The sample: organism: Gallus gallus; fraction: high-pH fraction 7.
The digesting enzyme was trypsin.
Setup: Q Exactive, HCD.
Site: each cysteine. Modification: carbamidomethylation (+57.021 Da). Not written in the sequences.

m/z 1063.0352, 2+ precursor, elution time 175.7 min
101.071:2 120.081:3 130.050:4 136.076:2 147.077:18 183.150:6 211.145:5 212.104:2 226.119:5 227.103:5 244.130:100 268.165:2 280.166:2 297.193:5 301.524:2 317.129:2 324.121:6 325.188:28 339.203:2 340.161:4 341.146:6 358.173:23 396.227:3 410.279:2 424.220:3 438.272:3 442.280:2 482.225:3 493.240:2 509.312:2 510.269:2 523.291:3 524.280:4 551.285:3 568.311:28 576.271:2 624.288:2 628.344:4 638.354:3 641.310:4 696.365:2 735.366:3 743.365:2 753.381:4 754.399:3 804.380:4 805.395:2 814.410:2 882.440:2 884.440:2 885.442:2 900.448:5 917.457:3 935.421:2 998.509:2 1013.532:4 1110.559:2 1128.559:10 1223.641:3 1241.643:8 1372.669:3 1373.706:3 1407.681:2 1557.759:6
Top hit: GPAVLAEDFLDIMGQPINPQ [99%]
Modified residues: none; Theoretical neutral mass: 2124.0561 Da; Cleavages seen: 15 of 19; Neutral mass: 2124.056 Da; Residues the ladder does not order: G1-A3, M13-G14, P16-I17
Peak labels:
101.071,immonium Q
120.081,immonium F
130.050,y1-NH3
147.077,y1
183.150,internal PI-CO
211.145,internal PI
212.104,internal NP
226.119,b3
227.103,y2-NH3
244.130,y2
268.165,internal PAV
297.193,a4
317.129,internal MGQ
325.188,b4
339.203,internal QPI
340.161,y3-H2O
341.146,y3-NH3
358.173,y3
396.227,internal GQPI
410.279,a5
438.272,b5
509.312,b6
551.285,y5-NH3
568.311,y5
638.354,b7
696.365,y6
735.366,b8-H2O
753.381,b8
882.440,b9-H2O
884.440,y8
885.442,y8 13C
900.448,b9
1013.532,b10
1110.559,b11-H2O
1128.559,b11
1223.641,b12-H2O
1241.643,b12
1557.759,b15